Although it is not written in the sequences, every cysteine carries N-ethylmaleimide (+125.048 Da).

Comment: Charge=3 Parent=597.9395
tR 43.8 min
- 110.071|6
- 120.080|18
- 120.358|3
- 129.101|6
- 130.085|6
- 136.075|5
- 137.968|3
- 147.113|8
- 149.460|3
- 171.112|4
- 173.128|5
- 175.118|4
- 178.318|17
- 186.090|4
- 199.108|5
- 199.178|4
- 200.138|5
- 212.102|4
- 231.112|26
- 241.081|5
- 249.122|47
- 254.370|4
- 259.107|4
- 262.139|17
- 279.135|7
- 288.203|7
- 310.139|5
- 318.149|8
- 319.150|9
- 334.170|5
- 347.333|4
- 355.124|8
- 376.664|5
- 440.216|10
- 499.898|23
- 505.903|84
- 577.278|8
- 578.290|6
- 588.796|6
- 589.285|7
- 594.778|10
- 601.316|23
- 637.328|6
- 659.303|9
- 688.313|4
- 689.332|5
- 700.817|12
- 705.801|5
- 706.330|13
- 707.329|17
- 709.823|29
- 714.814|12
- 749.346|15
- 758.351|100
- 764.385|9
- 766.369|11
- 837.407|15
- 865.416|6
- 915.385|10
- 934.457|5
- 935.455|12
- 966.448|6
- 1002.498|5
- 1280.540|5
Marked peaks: 147.113 y1+ +K, 262.139 y2+ +D, 601.316 y5+ +PIE, 764.385 y6+ +Y, 865.416 y7+ +T, 1002.498 y8+ +H, 594.778 y10++ +GE, 659.303 y11++ +E, 709.823 y12++ +T, 758.351 y13++ +P, 505.903 y13+++, 129.101 y1-H2O+, 130.085 y1-NH3+, 700.817 y12-H2O++, 749.346 y13-H2O++, 259.107 b2-H2O+, 249.122 a2+, 171.112 int(PT-CO), 199.108 int(PT), 110.071 Imm-H, 120.080 Imm-F, 136.075 Imm-Y
Candidate peptides: {"EFPTEGEHTYPIEDK": 0.99}
Mods: none
Chemical formula: C80H114N18O29
Theoretical neutral mass: 1790.7999 Da
Bonds covered: 10 of 14
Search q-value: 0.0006
Protein: 3-methyl-2-oxobutanoate hydroxymethyltransferase (FGENESH: predicted gene_1.69, A0A0K3C5U5)
Likely interfering peptide: AGTEAESFDLR (2+), giving 175.118 y1+, 288.203 y2+, 637.328 y5+, 766.369 y6+, 837.407 y7+, 966.448 y8+

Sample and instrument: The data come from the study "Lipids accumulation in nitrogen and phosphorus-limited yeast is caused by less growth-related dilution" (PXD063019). Species listed for the study: Yarrowia lipolytica and Rhodotorula toruloides. Sample details: strain: IFO0880; material: cells; method: label-free data-dependent acquisition, Orbitrap Fusion Lumos. Digestion protease: trypsin. Fragmentation = HCD.